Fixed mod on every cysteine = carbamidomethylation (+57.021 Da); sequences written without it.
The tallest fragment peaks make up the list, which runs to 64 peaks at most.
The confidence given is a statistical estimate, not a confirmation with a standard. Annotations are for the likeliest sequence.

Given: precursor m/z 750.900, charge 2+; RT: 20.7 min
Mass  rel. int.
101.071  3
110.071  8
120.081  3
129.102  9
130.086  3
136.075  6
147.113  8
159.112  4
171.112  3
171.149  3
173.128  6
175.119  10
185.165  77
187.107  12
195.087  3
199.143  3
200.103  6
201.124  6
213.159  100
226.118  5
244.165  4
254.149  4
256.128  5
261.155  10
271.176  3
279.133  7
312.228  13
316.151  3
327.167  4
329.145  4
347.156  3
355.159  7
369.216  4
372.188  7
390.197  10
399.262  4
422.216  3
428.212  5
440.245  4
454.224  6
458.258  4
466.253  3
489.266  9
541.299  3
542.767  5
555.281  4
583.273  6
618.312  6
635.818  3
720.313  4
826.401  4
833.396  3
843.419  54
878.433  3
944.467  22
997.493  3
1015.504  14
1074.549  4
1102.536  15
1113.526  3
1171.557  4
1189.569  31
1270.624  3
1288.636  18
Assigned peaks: [(101.07, "imm(Q)"), (129.10, "y1-H2O"), (130.09, "y1-NH3"), (147.11, "y1"), (159.11, "int. VS-CO"), (171.15, "int. VV-CO"), (185.17, "a2"), (187.11, "int. VS"), (199.14, "int. VV"), (213.16, "b2"), (226.12, "int. PQ"), (261.16, "y2"), (312.23, "b3"), (327.17, "int. TPQ"), (347.16, "int. SSAT"), (355.16, "int. PQE"), (372.19, "y3-H2O"), (390.20, "y3"), (399.26, "b4"), (422.22, "y7^2"), (489.27, "y4"), (542.77, "y10-H2O^2"), (583.27, "int. PQEVE"), (618.31, "y5"), (635.82, "y12-H2O^2"), (826.40, "y7-NH3"), (843.42, "y7"), (944.47, "y8"), (997.49, "y9-H2O"), (1015.50, "y9"), (1102.54, "y10"), (1171.56, "y11-H2O"), (1189.57, "y11"), (1270.62, "y12-H2O"), (1288.64, "y12")]
Match: LVVSSATPQEVENK
Assignment confidence: high
Runners-up: none
Modifications: none
Theoretical neutral mass: 1499.7831 Da
Share of listed intensity explained: 79%
Cleavages seen: 11 of 13
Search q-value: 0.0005

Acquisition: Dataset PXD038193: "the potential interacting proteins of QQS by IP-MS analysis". The sample is from Arabidopsis thaliana. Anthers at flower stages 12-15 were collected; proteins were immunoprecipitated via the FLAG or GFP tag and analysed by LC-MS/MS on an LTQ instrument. The sample: material: anthers; time: flower stage 12-15; genotype: QQS overexpression (35S:QQS-Flag); extract: anti-FLAG immunoprecipitation. Enzyme used for proteolysis: trypsin. Which instrument and fragmentation? LTQ and HCD.